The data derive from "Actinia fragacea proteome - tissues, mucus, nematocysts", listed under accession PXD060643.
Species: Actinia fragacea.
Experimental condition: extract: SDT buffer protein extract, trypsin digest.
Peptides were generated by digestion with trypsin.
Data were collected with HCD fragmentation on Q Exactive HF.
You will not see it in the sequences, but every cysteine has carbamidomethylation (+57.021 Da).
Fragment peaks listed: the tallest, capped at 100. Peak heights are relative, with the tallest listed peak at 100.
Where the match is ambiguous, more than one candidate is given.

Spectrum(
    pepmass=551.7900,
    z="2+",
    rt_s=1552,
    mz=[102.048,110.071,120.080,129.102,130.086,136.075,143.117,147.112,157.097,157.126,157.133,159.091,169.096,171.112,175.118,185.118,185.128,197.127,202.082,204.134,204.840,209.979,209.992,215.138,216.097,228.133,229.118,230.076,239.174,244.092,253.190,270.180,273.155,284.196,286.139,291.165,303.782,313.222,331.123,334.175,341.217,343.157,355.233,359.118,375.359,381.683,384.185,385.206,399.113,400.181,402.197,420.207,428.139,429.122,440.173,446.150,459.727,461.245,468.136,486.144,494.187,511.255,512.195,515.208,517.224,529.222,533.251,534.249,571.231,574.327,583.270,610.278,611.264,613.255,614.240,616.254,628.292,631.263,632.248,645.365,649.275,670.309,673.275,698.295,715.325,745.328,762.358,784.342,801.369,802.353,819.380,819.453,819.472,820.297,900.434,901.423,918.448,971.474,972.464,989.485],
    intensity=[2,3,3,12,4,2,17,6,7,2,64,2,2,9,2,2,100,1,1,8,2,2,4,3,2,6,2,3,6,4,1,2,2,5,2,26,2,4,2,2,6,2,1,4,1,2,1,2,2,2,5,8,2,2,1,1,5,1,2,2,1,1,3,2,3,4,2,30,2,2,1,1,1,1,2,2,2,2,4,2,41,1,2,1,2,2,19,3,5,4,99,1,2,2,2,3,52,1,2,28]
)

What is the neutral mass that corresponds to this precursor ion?
Neutral mass: 1101.565 Da; formula: (m/z − 1.00728) × 2.

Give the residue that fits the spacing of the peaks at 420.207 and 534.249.
It works out to 114.042, which fits asparagine (N) (residue mass 114.043).

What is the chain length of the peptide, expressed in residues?
11 residues.

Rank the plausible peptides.
1) IAVGIDNESGK (confidence 0.99)

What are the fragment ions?
185.128 b(2) | 819.380 y(8) | 157.133 a(2) | 918.448 y(9) | 649.275 y(6) | 534.249 y(5) | 989.485 y(10) | 291.165 y(3) | 762.358 y(7) | 143.117 internal AV-CO | 129.102 y(1)-H2O | 171.112 internal AV | 420.207 y(4) | 204.134 y(2) | 157.097 internal VG | 341.217 b(4) | 147.112 y(1) | 228.133 internal AVG | 284.196 b(3) | 402.197 y(4)-H2O | 459.727 y(9)^2 | 801.369 y(8)-H2O | 802.353 y(8)-NH3 | 130.086 y(1)-NH3 | 313.222 a(4) | 359.118 internal DNE | 632.248 y(6)-NH3 | 244.092 internal NE | 230.076 internal DN | 517.224 y(5)-NH3 | 901.423 y(9)-NH3 | 286.139 internal GID | 900.434 y(9)-H2O | 381.683 y(7)^2 | 400.181 internal GIDN | 631.263 y(6)-H2O | 270.180 internal VGI | 385.206 internal VGID | 972.464 y(10)-NH3 | 216.097 internal NE-CO | 331.123 internal NES | 273.155 y(3)-H2O | 745.328 y(7)-NH3 | 343.157 internal IDN | 229.118 internal ID | 446.150 internal DNES | 971.474 y(10)-H2O | 202.082 internal DN-CO

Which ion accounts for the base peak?
m/z 185.128: b(2), the first 2 residues (IA), charge 1+.

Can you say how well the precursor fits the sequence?
The calculated m/z equals 551.7906; accordingly, the error equals -1.0 ppm.